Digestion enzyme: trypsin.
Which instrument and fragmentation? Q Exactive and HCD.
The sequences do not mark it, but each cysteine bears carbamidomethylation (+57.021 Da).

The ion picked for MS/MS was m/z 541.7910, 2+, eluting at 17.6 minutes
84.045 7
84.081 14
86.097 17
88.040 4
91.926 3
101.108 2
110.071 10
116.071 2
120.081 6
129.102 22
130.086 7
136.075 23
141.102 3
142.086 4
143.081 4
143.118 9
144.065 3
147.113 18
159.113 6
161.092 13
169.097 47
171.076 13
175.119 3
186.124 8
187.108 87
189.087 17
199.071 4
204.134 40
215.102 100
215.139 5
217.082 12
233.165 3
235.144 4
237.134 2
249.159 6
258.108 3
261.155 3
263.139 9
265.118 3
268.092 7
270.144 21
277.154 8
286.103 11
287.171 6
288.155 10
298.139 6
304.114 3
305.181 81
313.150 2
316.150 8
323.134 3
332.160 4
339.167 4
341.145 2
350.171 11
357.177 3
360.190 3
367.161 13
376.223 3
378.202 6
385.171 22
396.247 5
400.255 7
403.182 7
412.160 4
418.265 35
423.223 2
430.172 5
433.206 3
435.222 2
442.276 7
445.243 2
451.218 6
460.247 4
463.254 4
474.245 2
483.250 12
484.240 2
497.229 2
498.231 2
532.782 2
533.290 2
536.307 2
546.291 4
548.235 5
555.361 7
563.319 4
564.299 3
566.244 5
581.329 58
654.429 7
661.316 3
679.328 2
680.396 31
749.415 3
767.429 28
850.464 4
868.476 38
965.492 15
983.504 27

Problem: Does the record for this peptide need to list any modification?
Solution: No, none.

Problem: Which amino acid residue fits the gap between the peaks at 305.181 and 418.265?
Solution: The gap equals 113.084 and corresponds to leucine or isoleucine (L/I), which has a residue mass of 113.084.

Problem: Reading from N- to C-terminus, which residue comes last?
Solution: Residue: lysine (K).

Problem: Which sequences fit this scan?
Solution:
  VDTSVYLTGK (0.99)

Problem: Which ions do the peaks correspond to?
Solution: 215.102 = b2 | 187.108 = a2 | 305.181 = y3 | 581.329 = y5 | 204.134 = y2 | 868.476 = y8 | 418.265 = y4 | 680.396 = y6 | 767.429 = y7 | 983.504 = y9 | 136.075 = immonium Y | 385.171 = b4-H2O | 129.102 = y1-H2O | 147.113 = y1 | 189.087 = TS internal | 86.097 = immonium L/I | 965.492 = y9-H2O | 84.081 = immonium K-NH3 | 171.076 = TS-H2O internal | 161.092 = TS-CO internal | 483.250 = y9-H2O 2+ | 217.082 = DT internal | 286.103 = DTS-H2O internal | 350.171 = SVY internal | 288.155 = a3 | 263.139 = VY internal | 316.150 = b3 | 277.154 = YL internal | 186.124 = y2-H2O | 403.182 = b4 | 130.086 = y1-NH3 | 400.255 = y4-H2O | 378.202 = YLT internal | 249.159 = YL-CO internal | 451.218 = TSVY internal | 298.139 = b3-H2O | 287.171 = y3-H2O | 215.139 = LT internal | 563.319 = y5-H2O | 850.464 = y8-H2O | 332.160 = SVY-H2O internal | 88.040 = immonium D | 463.254 = SVYL internal | 199.071 = DT-H2O internal | 235.144 = VY-CO internal | 360.190 = YLT-H2O internal | 564.299 = y5-NH3 | 304.114 = DTS internal | 749.415 = y7-H2O | 376.223 = VYL internal | 484.240 = b5-H2O | 435.222 = YLTG internal | 532.782 = precursor-H2O 2+ | 101.108 = immonium K
Likely also present: EYHVIPLGR (2+, m/z 542.30): 175.119 = y1 | 430.172 = b3 | 442.276 = y4 | 555.361 = y5 | 654.429 = y6